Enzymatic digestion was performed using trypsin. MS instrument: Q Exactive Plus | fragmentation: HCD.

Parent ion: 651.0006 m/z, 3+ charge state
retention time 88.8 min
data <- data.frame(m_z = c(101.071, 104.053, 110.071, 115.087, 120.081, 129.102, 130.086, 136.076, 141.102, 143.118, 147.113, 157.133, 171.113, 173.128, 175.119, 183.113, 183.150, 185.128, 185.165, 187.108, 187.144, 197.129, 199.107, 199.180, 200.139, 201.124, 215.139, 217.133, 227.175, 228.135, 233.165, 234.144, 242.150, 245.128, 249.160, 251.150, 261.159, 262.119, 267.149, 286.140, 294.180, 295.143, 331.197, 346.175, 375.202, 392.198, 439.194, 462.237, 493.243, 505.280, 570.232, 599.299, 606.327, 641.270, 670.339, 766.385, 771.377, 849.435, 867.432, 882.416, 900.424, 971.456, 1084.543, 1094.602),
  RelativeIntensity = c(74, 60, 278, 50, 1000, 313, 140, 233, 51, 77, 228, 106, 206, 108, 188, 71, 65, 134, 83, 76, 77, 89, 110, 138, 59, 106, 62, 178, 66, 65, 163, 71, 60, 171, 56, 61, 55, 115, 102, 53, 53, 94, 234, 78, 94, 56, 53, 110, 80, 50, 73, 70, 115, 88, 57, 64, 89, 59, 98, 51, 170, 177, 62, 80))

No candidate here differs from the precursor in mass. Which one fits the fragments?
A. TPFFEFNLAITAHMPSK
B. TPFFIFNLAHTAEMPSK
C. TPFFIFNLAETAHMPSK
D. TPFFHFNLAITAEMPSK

Answer: C
Matched b and y fragment ions: 10 for A, 12 for B, 15 for C and 7 for D.

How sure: almost certain, 99%
Explained peaks: imm F = 120.081; y1-H2O = 129.102; imm H = 110.071; y3 = 331.197; y1 = 147.113; a2 = 171.113; PF-CO internal = 217.133; y9 = 971.456; PF internal = 245.128; y8 = 900.424; FI-CO internal = 233.165; y1-NH3 = 130.086; LA internal = 185.128; b5 = 606.327; FN internal = 262.119; y4 = 462.237; b2 = 199.107; LA-CO internal = 157.133; FF-CO internal = 267.149; b7 = 867.432; FF internal = 295.143; IFN internal = 375.202; y7 = 771.377; b4 = 493.243; b3 = 346.175; y2 = 234.144; y5 = 599.299; NL internal = 228.135; PFFIFN internal = 766.385; y10 = 1084.543; imm M = 104.053; b7-H2O = 849.435; NL-CO internal = 200.139; y6 = 670.339; PFF internal = 392.198; FI internal = 261.159; ETAH internal = 439.194; y8-H2O = 882.416; PFFI internal = 505.280